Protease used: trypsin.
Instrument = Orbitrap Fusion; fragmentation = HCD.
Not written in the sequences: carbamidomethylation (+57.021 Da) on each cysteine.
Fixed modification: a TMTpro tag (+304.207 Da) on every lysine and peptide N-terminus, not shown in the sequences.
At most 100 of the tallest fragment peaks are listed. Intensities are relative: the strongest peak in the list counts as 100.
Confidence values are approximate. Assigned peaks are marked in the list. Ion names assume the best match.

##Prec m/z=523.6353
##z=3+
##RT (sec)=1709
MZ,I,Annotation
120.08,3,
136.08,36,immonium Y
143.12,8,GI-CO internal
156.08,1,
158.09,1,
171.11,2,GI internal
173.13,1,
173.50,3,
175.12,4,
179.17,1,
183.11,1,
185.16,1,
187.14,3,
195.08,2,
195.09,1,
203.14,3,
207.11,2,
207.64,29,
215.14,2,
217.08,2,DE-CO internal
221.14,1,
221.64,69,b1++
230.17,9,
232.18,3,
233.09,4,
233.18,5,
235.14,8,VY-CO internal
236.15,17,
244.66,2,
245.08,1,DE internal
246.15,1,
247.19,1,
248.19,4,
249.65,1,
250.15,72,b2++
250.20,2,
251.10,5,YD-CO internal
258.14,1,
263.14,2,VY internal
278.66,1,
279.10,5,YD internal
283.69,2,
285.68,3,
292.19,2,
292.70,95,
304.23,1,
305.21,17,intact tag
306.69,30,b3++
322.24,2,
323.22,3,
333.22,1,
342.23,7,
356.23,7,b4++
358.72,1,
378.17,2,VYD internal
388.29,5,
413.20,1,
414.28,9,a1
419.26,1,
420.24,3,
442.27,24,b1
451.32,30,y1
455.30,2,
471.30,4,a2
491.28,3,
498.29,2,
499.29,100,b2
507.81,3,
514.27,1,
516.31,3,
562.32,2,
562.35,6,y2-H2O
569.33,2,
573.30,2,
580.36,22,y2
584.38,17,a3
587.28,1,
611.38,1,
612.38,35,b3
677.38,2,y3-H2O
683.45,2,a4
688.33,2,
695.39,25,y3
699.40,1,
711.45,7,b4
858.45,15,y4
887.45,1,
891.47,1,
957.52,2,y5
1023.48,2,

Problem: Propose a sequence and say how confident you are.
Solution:
* HGIVYDEK - high, 99%

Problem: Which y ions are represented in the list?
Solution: y1, y2, y3, y4 and y5.